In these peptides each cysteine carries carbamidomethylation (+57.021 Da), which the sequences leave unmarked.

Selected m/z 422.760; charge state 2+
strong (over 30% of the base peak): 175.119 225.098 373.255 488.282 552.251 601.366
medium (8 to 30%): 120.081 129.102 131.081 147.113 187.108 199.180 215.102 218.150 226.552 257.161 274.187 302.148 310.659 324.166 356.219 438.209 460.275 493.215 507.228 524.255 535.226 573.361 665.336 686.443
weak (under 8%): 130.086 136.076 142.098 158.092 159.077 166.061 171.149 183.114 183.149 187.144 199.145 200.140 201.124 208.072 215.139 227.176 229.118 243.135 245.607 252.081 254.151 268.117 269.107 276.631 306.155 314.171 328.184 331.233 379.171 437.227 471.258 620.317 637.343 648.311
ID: GTLLEIAK (confidence 0.90)
Monoisotopic mass: 843.5066 Da
Bonds covered: 6 of 7
Neutral mass: 843.505 Da
Order taken from the database: G1-T2
Interpreted peaks:
129.102 → y1-H2O
130.086 → y1-NH3
131.081 → a2
147.113 → y1
159.077 → b2
200.140 → y2-H2O
201.124 → y2-NH3
218.150 → y2
254.151 → b3-H2O
331.233 → y3
460.275 → y4
573.361 → y5
686.443 → y6
Further peaks fit a co-eluting peptide: SHVNNLLDVVR (3+), giving y1 175.119, b2 225.098, y2 274.187, b3 324.166, y3 373.255, b4 438.209, y4 488.282, b5 552.251, y5 601.366, b6 665.336

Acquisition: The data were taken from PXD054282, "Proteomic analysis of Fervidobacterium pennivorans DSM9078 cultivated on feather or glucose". Organism of origin: Fervidobacterium pennivorans DSM 9078. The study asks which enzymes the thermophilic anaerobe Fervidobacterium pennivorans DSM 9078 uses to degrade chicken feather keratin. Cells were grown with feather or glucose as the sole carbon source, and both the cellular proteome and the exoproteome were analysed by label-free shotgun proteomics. Sample details: strain: DSM 9078; genome: CP003260. The digestion used trypsin. Measurements were performed with Orbitrap Exploris 480 as the instrument.